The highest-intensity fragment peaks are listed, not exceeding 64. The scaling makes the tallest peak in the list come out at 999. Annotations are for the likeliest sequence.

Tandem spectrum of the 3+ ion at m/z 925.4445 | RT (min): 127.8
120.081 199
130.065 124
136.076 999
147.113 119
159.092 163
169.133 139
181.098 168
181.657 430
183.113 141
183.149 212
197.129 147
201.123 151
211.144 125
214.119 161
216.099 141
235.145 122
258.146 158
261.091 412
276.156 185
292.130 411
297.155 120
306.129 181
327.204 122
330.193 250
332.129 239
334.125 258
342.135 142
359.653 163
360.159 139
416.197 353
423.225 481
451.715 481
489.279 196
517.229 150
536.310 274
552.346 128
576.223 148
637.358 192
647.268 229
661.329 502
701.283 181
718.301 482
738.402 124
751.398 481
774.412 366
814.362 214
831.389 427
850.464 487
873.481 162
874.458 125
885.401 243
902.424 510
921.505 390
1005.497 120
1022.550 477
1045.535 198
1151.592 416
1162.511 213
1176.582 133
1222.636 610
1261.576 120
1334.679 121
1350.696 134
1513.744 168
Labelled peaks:
147.11 → y1+
276.16 → y2+
423.23 → y3+
536.31 → y4+
637.36 → y5+
751.40 → y6+
850.46 → y7+
921.51 → y8+
1022.55 → y9+
1151.59 → y10+
1222.64 → y11+
1350.70 → y12+
1513.74 → y13+
334.13 → b2+
576.22 → b4+
647.27 → b5+
718.30 → b6+
831.39 → b7+
902.42 → b8+
1162.51 → b10+
1261.58 → b11+
258.15 → y2-H2O+
701.28 → b6-NH3+
814.36 → b7-NH3+
885.40 → b8-NH3+
306.13 → a2+
214.12 → internal-VN
216.10 → internal-NT
261.09 → internal-ME
292.13 → internal-YQ
327.20 → internal-AALA
332.13 → internal-AME
360.16 → internal-MEV
120.08 → imm. F
136.08 → imm. Y
159.09 → imm. W
Best match: M[+15.9949]WNQAALAMEVYQAETAVNTLFEK (0.99)
PTMs: oxidation on M1
Molecular formula: C123H188N30O39S2
Calculated monoisotopic mass: 2773.3091 Da
Mass error: +0.9 ppm
Share of listed intensity explained: 66%
Bonds covered: 20 of 23
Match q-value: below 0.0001
Protein: PPE family immunomodulator PPE68 (PPE68, P9WHW9)
Precursor neutral mass: 2773.312 Da
Stretches of unproven order: M1-W2, N3-Q4, M9-E10

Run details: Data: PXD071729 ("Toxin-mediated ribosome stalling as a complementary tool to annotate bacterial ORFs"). The sample comes from Mycobacterium tuberculosis H37Rv. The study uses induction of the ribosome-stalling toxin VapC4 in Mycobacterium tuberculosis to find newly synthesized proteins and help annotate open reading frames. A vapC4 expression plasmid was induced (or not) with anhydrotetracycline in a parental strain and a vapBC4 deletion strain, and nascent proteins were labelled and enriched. Proteolysis was carried out with trypsin. For these measurements the instrument was Orbitrap Eclipse.